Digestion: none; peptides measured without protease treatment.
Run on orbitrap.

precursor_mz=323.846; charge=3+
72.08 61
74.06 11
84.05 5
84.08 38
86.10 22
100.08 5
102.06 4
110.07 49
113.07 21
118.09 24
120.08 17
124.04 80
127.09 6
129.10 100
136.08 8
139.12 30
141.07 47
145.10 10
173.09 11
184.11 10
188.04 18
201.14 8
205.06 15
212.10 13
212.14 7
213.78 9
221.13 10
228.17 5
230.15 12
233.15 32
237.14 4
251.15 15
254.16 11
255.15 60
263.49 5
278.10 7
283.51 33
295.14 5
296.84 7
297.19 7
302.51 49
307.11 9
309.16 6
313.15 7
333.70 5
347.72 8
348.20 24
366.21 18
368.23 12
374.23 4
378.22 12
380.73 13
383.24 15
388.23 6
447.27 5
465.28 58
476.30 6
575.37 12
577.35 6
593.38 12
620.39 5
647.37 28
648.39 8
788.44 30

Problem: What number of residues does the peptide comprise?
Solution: 9 residues long.

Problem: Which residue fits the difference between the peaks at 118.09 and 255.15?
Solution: Spacing 137.06 -> histidine (H), residue mass 137.06.

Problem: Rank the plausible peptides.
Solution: GM(ox)ATKPLHV (prob. 0.99)

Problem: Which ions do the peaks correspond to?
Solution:
72.08 → immonium V
74.06 → immonium T
84.08 → immonium K-NH3
86.10 → immonium L/I
100.08 → y1-H2O
110.07 → immonium H
118.09 → y1
141.07 → b2-CH4SO
205.06 → b2
212.10 → b3-CH4SO
233.15 → y4 2+
237.14 → y2-H2O
255.15 → y2
297.19 → y5 2+
302.51 → parent-CH4SO 3+
313.15 → b4-CH4SO
347.72 → y6 2+
348.20 → internal-PLH
368.23 → y3
374.23 → y7-H2O 2+
383.24 → y7 2+
447.27 → y4-H2O
465.28 → y4
476.30 → internal-KPLH
593.38 → y5
788.44 → b8-CH4SO

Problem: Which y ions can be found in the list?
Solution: y1, y2, y3, y4, y5, y6 and y7.

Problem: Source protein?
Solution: NGFI-A-binding protein 2 (NAB2, Q15742), residues 88 to 96.

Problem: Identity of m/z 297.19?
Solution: mz=297.19; ion=y5 2+; description=the last 5 residues (KPLHV), charge 2+